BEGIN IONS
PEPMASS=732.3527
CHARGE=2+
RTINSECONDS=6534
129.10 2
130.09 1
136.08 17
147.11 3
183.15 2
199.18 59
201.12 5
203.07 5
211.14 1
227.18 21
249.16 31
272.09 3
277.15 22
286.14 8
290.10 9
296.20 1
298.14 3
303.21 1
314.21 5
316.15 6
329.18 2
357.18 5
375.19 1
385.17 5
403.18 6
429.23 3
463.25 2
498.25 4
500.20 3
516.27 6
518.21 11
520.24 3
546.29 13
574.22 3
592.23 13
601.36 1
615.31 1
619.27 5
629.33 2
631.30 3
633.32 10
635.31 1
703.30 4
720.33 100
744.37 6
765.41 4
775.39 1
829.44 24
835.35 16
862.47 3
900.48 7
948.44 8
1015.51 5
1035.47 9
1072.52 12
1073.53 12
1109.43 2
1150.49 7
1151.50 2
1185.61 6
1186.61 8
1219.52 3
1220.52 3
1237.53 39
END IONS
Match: LISDSLDPC(cam)C(cam)RK
Probability correct: 99%
Modifications: carbamidomethylation on C9 and carbamidomethylation on C10 | Molecular formula: C59H102N18O21S2 | Mass error: +0.0 ppm | Bonds covered: 9 of 11 | Protein match: D-3-phosphoglycerate dehydrogenase (PHGDH, O43175) | Location: 10-21 | Species: Homo sapiens | Observed mass: 1462.691 Da | Order taken from the database: P8-C9
Peaks accounted for: 147.11 (y1), 303.21 (y2), 463.25 (y3), 720.33 (y5), 835.35 (y6), 948.44 (y7), 1035.47 (y8), 1150.49 (y9), 1237.53 (y10), 619.27 (y10²⁺), 227.18 (b2), 314.21 (b3), 429.23 (b4), 516.27 (b5), 744.37 (b7), 129.10 (y1-H2O), 130.09 (y1-NH3), 703.30 (y5-NH3), 1219.52 (y10-H2O), 1220.52 (y10-NH3), 296.20 (b3-H2O), 498.25 (b5-H2O), 199.18 (a2), 201.12 (int IS), 203.07 (int SD), 272.09 (int SDS-H2O), 290.10 (int SDS), 298.14 (int ISD-H2O), 316.15 (int ISD), 403.18 (int ISDS), 574.22 (int PC(cam)C(cam)R)

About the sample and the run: The biological material was derived from Homo sapiens. Conditions of this sample: strain: HEK293T; material: cells; method: Q Exactive, data-dependent MS/MS. Frag. method: HCD.